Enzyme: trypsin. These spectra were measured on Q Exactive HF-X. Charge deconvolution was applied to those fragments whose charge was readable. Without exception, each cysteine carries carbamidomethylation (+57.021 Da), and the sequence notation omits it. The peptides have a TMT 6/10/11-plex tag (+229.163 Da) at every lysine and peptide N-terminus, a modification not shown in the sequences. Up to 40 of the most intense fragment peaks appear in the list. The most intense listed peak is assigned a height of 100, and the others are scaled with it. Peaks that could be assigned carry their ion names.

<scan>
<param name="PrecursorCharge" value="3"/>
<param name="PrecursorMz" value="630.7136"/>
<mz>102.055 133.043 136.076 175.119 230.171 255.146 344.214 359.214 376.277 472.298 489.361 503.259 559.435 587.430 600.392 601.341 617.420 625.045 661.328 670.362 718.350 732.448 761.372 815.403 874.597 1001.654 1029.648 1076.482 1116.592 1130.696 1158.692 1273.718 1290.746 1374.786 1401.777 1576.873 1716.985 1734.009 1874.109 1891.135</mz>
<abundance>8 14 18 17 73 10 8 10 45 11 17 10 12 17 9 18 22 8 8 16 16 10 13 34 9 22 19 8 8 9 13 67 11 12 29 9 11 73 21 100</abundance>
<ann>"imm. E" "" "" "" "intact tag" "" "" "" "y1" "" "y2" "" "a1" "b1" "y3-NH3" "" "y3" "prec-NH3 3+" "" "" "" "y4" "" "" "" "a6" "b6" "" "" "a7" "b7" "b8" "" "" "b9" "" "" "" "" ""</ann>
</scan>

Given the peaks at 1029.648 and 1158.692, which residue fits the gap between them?
The peaks are 129.044 apart, matching glutamate (E) with residue mass 129.043.

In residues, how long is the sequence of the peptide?
The peptide is 11 residues long.

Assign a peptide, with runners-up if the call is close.
KLGGSQEDQIK (99%)